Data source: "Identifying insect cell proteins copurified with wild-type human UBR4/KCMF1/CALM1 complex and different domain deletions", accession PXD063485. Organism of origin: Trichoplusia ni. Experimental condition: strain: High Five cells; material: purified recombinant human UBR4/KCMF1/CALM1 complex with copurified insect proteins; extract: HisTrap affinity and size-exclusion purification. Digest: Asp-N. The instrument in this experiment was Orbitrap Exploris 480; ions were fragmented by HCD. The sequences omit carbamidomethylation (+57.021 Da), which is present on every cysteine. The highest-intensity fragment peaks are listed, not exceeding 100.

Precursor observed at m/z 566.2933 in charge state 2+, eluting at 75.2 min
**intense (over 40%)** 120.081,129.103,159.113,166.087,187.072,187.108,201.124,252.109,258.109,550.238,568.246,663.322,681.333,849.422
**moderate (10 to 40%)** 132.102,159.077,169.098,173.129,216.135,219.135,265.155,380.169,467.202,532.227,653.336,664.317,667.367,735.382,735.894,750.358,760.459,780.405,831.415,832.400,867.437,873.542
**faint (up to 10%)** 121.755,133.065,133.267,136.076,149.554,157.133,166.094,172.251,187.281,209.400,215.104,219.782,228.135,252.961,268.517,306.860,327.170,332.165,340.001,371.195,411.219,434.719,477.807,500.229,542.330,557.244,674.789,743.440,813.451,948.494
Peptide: NHQSTLVSVF
Match confidence: 99%
Mods: none | Chemical formula: C50H78N14O16 | Calculated mass: 1130.5720 Da | Precursor error: +0.0 ppm | Share of listed intensity explained: 55% | Source protein: Longitudinals lacking protein-like isoform X1 (LOC113498135, A0A7E5VZW9) | Location: 13-22 | Taxon: Trichoplusia ni | Observed mass: 1130.572 Da | Termini: one end was not made by the enzyme
Fragment ions: y1 at 166.087; y2 at 265.155; b2 at 252.109; b3 at 380.169; b4 at 467.202; b5 at 568.246; b6 at 681.333; b7 at 780.405; b8 at 867.437; b5-H2O at 550.238; b6-H2O at 663.322; b6-H2O++ at 332.165; b8-H2O at 849.422; b9-H2O at 948.494; a6 at 653.336; internal-VS-CO at 159.113; internal-VS-H2O at 169.098; internal-VS at 187.108; F immonium at 120.081